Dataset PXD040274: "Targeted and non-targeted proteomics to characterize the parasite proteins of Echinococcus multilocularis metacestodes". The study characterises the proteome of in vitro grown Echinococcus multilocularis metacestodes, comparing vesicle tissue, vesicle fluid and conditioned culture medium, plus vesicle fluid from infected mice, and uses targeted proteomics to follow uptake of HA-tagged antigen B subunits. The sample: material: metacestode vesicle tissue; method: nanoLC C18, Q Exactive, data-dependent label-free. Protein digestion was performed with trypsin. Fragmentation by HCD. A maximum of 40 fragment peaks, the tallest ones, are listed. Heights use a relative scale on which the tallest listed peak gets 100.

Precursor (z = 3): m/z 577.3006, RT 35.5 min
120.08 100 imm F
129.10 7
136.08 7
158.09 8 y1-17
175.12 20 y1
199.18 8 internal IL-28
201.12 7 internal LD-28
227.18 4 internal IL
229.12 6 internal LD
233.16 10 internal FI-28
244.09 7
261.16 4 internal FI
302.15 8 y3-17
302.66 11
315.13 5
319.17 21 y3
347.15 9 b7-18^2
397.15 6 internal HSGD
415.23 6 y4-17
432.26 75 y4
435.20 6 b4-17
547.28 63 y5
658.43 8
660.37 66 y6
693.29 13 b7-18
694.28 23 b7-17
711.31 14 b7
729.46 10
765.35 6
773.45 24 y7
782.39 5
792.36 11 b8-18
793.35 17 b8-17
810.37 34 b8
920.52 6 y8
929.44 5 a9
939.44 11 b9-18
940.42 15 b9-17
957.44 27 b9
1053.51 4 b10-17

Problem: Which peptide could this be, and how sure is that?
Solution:
#1 QSVHSGDVFILDLGSR 99%

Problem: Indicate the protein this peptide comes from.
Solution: Actin modulator protein (EmuJ_000882500, A0A068Y8T5), residues 232 to 247; it is shared, with other genes numbering 1.

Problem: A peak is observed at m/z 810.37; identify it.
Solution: m/z 810.37 is identified as b8, representing the first 8 residues (QSVHSGDV), charge 1+.

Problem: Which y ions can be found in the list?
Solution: y1, y3, y4, y5, y6, y7 and y8.

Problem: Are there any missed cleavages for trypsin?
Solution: No site was missed.